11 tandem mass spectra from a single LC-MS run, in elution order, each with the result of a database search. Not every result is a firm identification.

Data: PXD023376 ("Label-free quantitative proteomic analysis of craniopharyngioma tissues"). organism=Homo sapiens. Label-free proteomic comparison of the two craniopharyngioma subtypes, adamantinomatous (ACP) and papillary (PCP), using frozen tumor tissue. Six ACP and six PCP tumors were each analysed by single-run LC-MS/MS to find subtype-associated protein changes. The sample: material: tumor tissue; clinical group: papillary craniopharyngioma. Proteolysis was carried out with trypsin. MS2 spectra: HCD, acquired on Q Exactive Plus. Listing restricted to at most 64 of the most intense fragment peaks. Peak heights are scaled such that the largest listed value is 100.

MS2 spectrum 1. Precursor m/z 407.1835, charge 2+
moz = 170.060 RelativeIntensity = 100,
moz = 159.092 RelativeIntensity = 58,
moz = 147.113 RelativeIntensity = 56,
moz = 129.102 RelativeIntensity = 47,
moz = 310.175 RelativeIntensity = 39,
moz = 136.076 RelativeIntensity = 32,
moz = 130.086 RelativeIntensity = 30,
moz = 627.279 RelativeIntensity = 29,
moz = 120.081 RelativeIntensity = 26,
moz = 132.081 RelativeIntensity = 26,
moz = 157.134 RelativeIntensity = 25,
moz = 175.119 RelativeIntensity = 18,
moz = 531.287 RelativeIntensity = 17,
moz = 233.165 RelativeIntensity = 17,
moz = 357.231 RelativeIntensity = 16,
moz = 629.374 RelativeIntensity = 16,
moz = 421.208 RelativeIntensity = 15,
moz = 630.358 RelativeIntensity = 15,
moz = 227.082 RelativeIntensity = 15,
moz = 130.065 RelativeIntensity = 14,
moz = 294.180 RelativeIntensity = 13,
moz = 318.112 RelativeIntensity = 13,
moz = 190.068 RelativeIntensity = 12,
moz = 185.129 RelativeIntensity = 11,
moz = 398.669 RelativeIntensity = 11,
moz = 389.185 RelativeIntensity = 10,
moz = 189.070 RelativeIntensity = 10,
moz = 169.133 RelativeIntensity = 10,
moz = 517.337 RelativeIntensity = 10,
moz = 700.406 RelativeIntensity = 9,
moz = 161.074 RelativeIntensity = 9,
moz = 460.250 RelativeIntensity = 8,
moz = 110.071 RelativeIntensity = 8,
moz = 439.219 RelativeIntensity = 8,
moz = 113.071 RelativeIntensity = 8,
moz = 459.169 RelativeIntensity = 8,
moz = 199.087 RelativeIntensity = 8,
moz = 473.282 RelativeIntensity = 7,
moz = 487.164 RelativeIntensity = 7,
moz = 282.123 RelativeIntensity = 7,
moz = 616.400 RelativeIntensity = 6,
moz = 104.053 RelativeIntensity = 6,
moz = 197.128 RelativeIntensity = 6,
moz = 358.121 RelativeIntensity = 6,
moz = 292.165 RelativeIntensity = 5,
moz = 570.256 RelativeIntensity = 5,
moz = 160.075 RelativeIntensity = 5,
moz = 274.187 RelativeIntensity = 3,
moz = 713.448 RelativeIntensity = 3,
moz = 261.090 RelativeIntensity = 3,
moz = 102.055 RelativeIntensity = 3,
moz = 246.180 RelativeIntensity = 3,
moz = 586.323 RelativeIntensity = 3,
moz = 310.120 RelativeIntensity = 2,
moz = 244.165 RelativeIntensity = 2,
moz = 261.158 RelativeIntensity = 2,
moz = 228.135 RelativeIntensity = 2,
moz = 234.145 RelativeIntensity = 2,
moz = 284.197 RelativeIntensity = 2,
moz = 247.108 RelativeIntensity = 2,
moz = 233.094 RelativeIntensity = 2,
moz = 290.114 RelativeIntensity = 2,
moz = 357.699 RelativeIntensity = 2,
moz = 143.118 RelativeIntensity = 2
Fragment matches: none made
Peptide call: unidentified

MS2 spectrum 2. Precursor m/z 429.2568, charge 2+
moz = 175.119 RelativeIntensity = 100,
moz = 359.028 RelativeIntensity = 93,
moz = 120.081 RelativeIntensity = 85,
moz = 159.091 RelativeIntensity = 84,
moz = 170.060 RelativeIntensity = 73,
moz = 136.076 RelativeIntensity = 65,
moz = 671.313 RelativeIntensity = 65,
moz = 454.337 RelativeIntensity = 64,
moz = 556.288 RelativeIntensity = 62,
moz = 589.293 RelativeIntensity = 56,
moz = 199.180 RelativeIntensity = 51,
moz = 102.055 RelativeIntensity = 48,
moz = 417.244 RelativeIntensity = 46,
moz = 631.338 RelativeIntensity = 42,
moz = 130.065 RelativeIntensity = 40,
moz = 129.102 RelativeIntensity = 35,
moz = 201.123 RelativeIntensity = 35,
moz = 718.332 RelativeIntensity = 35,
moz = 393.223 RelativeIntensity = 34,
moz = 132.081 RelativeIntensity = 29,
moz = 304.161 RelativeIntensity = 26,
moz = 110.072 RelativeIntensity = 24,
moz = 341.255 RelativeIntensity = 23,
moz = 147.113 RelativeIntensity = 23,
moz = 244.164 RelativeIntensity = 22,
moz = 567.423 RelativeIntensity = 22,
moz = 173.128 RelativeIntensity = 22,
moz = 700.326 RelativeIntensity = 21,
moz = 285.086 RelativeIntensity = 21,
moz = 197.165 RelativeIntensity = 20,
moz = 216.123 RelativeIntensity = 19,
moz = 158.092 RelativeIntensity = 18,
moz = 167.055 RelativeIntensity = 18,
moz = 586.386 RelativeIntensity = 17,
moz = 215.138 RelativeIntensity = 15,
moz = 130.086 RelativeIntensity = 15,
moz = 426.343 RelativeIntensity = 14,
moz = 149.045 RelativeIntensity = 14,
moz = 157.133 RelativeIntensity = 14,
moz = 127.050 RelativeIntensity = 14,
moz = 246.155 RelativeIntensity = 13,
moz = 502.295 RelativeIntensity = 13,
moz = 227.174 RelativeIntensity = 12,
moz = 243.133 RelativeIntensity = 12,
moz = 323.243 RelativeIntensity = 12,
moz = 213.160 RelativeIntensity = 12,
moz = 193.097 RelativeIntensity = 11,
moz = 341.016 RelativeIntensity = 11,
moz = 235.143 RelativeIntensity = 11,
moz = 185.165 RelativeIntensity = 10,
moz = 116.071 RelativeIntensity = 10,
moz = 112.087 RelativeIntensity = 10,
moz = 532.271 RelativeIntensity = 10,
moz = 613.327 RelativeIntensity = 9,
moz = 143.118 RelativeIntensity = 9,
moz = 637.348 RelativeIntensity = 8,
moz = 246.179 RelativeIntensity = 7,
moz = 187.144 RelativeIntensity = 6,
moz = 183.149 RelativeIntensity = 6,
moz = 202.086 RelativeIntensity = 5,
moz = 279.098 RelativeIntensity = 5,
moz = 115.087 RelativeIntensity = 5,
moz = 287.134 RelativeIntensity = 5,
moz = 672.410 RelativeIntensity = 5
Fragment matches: 175.119 = y_1, 304.161 = y_2, 417.244 = y_3, 532.271 = y_4, 631.338 = y_5, 227.174 = b_2, 158.092 = y_1-NH3, 287.134 = y_2-NH3, 613.327 = y_5-H2O, 199.180 = a_2, 102.055 = imm. E, 112.087 = imm. R-NH3
Peptide call: ILVDLER
Confidence: 90%
Chemical formula: C38H68N10O12
Calculated monoisotopic mass: 856.5018 Da
Mass error: -3.2 ppm
Protein match: Glycogen phosphorylase, muscle form (PYGM, P11217)

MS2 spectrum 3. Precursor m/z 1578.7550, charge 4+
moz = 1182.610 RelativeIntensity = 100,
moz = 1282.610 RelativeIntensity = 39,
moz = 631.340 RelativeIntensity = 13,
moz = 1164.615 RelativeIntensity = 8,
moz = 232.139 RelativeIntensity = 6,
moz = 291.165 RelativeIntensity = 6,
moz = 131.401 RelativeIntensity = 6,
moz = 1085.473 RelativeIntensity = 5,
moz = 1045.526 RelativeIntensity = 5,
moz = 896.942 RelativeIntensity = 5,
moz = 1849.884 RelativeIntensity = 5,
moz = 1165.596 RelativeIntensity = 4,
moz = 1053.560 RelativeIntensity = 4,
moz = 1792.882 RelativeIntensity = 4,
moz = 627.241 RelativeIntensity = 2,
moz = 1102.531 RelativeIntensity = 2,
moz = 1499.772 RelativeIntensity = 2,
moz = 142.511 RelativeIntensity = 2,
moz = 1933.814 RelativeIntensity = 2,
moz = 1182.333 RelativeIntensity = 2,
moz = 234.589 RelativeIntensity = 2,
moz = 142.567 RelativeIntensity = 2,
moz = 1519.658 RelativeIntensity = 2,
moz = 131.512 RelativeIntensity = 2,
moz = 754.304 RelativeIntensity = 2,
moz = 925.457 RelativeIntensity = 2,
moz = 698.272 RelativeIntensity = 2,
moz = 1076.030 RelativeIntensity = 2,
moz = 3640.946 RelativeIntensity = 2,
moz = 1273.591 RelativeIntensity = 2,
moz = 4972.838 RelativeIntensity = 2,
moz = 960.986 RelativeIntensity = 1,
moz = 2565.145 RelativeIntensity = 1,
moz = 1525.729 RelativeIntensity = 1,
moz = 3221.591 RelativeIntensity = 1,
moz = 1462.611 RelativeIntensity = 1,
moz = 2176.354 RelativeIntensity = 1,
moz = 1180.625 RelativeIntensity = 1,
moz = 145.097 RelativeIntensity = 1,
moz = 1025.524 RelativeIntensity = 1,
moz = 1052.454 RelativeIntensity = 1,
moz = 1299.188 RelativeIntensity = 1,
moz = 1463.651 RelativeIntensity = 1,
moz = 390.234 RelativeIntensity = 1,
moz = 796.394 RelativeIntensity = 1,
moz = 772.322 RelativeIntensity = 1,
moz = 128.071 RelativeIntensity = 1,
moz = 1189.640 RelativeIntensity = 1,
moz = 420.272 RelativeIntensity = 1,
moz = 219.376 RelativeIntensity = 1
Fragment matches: none made
Peptide call: not identified

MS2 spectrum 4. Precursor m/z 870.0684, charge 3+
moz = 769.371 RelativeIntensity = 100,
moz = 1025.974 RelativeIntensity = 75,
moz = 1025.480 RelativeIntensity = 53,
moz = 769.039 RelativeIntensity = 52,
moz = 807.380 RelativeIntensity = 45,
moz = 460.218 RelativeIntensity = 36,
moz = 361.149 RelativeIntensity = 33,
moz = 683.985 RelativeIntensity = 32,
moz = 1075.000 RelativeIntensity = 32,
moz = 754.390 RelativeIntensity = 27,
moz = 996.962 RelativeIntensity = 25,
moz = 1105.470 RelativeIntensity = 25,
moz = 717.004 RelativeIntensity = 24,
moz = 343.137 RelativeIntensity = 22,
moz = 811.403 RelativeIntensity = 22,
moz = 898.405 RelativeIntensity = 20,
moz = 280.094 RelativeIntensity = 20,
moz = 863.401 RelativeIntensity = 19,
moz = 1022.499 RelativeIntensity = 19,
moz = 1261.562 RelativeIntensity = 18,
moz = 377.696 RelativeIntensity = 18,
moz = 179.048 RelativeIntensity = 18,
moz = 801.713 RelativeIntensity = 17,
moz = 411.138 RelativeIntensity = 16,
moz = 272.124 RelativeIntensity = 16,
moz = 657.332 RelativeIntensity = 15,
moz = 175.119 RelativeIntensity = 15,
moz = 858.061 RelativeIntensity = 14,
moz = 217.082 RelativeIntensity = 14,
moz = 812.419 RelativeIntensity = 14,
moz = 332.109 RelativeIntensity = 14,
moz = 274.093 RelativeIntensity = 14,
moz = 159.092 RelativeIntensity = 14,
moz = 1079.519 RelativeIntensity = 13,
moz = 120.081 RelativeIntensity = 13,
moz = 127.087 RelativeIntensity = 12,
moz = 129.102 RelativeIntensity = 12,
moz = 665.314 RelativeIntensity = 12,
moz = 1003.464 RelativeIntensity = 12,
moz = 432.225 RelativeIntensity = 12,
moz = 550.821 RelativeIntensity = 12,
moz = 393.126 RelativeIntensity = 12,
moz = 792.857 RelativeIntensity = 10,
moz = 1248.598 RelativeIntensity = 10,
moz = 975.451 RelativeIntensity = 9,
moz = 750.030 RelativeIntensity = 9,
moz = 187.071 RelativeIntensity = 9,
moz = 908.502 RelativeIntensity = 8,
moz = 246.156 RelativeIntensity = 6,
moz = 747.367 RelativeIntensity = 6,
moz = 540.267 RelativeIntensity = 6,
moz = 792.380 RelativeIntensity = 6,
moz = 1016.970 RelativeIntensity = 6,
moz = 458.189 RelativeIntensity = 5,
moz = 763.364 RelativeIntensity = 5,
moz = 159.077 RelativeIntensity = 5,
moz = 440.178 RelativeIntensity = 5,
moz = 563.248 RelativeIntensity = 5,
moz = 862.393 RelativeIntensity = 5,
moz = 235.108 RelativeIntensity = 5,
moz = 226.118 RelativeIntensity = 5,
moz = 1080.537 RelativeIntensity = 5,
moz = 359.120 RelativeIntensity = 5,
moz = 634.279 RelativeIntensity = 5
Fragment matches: none made
Peptide call: unassigned

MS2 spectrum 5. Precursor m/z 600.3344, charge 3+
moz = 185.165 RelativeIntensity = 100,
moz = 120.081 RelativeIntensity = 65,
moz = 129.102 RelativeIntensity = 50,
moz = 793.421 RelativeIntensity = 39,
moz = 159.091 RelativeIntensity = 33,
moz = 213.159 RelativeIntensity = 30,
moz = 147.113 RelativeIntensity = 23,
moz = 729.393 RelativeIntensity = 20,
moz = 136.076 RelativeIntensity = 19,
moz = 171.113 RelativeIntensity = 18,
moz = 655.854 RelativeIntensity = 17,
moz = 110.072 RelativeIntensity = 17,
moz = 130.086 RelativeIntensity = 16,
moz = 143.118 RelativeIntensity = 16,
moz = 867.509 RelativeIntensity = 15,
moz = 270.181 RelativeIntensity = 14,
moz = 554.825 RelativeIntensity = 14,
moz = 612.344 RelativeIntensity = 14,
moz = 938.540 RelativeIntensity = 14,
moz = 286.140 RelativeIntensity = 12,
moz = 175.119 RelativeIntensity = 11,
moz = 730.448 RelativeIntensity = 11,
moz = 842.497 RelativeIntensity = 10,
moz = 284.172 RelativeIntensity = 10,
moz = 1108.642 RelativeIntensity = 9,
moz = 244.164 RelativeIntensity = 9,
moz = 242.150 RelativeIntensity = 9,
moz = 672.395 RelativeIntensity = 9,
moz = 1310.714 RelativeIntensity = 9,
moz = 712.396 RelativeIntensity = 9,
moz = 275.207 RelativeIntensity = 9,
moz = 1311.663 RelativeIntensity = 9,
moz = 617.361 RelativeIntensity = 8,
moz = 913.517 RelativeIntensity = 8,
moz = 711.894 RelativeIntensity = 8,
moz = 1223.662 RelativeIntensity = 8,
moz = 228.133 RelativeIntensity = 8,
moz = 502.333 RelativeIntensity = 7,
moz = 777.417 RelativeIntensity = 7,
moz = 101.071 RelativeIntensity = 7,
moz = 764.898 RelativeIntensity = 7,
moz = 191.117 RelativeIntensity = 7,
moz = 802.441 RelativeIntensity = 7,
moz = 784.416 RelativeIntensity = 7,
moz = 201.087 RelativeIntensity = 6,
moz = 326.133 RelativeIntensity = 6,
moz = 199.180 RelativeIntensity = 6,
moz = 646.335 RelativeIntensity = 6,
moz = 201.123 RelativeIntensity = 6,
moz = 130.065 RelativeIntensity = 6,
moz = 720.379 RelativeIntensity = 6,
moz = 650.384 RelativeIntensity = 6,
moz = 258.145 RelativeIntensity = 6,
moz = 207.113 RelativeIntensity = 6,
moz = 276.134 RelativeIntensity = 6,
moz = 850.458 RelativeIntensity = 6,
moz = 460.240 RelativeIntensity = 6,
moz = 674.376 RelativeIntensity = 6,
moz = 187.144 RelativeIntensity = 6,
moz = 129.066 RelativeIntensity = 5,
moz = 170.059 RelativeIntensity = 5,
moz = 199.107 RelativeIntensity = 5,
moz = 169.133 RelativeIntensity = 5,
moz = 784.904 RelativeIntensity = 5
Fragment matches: none made
Peptide call: unidentified

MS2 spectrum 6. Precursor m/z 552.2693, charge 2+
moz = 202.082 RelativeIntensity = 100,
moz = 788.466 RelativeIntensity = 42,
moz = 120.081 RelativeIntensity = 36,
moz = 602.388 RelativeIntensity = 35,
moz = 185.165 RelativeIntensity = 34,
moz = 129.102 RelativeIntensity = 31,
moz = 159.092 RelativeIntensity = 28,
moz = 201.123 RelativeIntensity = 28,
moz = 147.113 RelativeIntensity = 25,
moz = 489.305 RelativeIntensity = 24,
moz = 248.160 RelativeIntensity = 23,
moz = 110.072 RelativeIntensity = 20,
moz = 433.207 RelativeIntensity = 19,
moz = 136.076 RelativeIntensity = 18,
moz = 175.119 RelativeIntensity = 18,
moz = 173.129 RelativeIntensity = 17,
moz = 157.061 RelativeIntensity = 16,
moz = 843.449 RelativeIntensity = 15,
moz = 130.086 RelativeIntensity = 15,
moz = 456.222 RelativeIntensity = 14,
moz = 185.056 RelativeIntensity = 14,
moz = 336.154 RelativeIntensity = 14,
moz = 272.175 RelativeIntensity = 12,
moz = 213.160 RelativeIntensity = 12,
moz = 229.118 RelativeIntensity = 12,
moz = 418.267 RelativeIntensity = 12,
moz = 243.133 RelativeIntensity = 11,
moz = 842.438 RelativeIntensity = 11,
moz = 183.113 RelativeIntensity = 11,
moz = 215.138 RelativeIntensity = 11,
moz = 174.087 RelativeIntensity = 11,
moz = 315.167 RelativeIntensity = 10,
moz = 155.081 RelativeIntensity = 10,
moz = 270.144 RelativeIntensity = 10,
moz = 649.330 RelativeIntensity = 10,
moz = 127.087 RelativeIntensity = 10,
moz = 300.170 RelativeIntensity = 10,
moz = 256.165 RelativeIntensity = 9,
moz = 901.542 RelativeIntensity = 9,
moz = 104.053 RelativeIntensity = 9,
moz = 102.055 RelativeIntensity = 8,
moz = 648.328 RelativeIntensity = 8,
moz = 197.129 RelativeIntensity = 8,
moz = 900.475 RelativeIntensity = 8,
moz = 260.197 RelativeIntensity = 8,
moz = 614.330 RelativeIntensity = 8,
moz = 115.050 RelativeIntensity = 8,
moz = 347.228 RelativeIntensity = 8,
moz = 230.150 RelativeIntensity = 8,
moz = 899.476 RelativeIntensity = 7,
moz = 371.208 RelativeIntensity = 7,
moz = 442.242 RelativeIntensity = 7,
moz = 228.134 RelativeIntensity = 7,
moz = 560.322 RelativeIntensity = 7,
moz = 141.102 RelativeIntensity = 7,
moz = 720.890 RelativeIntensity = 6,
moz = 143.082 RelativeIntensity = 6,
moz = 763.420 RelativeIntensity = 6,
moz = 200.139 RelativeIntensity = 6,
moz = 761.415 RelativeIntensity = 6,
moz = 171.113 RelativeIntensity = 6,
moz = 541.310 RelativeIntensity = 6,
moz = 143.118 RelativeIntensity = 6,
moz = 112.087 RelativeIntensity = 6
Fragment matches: none made
Peptide call: none found

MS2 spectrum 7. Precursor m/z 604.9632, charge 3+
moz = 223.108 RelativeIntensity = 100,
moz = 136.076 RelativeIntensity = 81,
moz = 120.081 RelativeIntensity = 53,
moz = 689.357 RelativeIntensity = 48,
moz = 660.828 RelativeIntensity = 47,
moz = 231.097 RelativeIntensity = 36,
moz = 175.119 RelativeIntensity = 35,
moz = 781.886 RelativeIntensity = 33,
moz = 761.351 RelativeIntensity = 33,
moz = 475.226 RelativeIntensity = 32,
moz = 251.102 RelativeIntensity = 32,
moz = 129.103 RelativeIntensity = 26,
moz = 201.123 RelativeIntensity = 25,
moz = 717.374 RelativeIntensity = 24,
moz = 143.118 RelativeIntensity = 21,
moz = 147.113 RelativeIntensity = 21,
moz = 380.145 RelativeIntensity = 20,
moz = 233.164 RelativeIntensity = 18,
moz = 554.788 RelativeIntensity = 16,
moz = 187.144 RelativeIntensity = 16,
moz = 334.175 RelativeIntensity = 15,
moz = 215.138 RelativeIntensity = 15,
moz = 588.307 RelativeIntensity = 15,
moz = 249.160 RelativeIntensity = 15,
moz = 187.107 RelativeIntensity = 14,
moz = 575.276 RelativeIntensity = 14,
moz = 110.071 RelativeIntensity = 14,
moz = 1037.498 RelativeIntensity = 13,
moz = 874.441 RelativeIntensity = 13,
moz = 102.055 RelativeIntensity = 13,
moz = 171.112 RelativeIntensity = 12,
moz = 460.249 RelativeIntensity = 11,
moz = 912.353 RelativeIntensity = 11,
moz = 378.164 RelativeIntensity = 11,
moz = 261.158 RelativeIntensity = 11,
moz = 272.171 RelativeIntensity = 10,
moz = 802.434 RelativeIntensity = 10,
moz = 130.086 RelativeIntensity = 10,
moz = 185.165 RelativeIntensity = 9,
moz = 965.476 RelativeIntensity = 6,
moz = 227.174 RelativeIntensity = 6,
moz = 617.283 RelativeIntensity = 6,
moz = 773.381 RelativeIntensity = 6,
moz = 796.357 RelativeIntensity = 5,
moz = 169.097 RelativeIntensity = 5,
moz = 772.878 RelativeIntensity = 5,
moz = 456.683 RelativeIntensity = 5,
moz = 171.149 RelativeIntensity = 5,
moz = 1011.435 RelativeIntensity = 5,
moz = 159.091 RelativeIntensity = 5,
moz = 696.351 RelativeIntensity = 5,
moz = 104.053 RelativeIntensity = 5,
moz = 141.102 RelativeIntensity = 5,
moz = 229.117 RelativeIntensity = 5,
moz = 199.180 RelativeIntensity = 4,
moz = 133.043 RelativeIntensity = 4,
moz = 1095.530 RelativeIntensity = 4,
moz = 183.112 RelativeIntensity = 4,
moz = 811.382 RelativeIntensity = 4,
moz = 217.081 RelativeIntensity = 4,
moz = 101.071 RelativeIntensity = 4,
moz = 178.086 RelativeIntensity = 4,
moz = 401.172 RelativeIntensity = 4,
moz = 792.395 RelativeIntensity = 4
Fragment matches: none made
Peptide call: no reliable match

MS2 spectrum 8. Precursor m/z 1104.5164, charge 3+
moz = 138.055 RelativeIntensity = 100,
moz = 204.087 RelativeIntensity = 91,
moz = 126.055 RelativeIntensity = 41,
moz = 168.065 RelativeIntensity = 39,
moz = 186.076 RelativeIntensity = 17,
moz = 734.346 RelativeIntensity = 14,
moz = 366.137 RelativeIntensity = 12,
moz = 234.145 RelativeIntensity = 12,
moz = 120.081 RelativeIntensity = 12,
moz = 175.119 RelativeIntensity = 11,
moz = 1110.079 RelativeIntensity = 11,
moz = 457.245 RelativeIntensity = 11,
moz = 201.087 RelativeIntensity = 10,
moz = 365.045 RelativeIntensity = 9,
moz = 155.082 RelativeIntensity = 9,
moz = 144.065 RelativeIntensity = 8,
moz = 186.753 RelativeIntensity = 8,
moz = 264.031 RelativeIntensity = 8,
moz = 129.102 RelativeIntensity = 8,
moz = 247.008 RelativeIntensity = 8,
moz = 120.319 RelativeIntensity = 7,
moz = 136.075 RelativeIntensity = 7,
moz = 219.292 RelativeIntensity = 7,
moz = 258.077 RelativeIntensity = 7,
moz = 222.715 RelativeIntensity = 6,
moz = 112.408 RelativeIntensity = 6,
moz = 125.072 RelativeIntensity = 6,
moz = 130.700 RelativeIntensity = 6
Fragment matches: none made
Peptide call: no confident match

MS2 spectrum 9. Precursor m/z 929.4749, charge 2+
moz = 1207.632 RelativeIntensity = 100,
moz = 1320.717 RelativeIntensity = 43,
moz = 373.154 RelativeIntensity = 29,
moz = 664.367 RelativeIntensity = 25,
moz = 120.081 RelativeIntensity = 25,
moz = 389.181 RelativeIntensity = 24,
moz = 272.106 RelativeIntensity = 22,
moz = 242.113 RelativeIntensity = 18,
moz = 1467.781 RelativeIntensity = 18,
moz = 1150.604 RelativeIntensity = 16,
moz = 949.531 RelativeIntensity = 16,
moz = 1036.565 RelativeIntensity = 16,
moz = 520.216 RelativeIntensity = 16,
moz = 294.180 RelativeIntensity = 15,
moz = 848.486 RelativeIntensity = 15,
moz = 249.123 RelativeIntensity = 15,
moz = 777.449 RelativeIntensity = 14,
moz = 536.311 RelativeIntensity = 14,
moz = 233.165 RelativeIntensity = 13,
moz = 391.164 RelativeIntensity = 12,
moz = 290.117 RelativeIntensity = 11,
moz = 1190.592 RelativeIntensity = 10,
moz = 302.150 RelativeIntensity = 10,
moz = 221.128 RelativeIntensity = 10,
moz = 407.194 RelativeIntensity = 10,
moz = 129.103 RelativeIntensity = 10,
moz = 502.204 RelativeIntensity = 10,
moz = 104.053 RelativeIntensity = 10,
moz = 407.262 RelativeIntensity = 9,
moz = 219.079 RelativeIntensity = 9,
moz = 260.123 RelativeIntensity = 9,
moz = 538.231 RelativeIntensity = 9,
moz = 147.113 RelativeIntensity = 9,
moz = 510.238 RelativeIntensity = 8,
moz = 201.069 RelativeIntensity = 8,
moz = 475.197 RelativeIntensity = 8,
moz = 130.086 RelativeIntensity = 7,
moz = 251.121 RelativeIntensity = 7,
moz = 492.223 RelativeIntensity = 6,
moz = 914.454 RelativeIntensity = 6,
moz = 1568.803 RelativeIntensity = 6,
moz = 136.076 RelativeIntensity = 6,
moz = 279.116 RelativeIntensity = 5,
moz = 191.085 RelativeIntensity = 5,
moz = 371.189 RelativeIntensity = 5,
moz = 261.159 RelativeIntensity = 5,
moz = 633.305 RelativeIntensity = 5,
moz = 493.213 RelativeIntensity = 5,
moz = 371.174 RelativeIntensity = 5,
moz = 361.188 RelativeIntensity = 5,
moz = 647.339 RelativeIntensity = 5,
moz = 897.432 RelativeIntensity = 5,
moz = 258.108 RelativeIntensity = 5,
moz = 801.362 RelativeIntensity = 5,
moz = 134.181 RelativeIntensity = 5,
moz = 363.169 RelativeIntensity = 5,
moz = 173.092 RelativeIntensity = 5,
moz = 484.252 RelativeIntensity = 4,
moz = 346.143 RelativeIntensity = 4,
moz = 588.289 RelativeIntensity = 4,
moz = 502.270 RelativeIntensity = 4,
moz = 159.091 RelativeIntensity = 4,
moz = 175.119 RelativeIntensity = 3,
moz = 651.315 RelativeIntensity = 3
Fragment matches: none made
Peptide call: no reliable match

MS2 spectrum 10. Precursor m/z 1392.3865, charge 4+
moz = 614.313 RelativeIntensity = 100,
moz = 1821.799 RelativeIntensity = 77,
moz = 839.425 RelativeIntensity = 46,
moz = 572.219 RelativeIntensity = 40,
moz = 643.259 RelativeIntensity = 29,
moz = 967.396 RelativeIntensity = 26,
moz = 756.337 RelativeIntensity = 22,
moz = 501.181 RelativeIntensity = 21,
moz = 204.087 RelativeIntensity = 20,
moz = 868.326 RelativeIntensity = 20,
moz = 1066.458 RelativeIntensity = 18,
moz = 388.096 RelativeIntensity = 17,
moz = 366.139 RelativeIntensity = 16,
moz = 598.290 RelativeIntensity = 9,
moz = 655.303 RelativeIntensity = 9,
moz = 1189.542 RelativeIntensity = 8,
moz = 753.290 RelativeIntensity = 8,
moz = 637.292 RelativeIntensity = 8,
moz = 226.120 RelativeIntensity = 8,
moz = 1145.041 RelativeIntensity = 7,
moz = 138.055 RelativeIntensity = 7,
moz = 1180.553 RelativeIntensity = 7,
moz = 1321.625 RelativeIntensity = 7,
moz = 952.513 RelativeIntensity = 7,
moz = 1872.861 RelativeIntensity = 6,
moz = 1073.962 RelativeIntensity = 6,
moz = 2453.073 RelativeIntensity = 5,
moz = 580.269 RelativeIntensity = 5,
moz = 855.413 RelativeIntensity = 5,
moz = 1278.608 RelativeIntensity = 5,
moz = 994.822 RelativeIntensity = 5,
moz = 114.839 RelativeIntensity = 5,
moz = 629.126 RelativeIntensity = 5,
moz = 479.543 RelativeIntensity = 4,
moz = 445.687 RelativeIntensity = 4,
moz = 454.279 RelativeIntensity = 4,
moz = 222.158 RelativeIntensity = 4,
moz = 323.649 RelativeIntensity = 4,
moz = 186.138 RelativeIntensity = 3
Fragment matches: none made
Peptide call: no peptide assigned

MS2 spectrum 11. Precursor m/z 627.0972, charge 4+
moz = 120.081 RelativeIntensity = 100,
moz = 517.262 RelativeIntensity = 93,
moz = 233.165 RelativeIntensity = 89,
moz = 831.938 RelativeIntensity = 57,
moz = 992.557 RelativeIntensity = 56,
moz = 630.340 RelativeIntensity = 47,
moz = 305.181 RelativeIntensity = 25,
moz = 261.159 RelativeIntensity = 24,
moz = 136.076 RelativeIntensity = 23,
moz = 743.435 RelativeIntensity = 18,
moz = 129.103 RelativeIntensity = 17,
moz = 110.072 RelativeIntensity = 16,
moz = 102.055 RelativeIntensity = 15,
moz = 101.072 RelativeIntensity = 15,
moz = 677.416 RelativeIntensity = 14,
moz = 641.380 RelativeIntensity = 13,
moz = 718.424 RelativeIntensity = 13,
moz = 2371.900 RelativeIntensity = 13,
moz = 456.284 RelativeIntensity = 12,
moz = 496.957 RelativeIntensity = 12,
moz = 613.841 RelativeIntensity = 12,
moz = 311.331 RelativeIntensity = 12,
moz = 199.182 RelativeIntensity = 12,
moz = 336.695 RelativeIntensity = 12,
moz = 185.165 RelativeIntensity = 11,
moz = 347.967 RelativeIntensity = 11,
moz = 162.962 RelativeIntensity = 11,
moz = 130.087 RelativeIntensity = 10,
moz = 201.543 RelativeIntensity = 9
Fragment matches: none made
Peptide call: unassigned